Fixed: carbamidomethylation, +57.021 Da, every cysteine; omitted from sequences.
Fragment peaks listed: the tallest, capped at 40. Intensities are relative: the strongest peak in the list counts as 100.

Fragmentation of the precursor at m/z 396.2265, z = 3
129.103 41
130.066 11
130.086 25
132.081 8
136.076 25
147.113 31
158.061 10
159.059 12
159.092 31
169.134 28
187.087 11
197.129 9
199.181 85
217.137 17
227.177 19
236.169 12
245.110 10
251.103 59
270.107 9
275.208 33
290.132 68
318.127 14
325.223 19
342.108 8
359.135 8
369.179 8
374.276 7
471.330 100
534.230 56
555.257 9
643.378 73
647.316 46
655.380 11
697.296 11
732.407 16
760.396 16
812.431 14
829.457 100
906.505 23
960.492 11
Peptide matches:
1. LIMWGDPVKK	very strong
Modifications: none; Theoretical neutral mass: 1185.6580 Da; Precursor mass error: -0.3 ppm; Source protein: Probable arginine--tRNA ligase, cytoplasmic (LOC113497820, A0A7E5VYG1); Observed mass: 1185.658 Da; Order taken from the database: G5-D6
Matched peaks: 829.457 is y7; 471.330 is y4; 199.181 is a2; 643.378 is y6; 290.132 is internal-MW-CO; 129.103 is y1-H2O; 275.208 is y2; 147.113 is y1; 159.092 is imm W; 169.134 is internal-PV-CO; 130.086 is y1-NH3; 325.223 is internal-PVK; 227.177 is b2; 812.431 is y7-NH3; 318.127 is internal-MW; 236.169 is y4²⁺; 960.492 is y8; 197.129 is internal-PV; 270.107 is internal-GDP; 359.135 is internal-WGD; 369.179 is internal-GDPV; 374.276 is y3

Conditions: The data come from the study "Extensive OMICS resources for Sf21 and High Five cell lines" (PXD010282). Organisms in this study: Spodoptera frugiperda and Trichoplusia ni. Recorded for this sample: strain: High Five; material: cells; extract: tryptic peptides, high pH reversed-phase prefractionated; method: MaxQuant Andromeda peak list, HCD FTMS. The sample was digested using trypsin. Where isotope peaks gave a fragment's charge, it was converted to its singly charged m/z.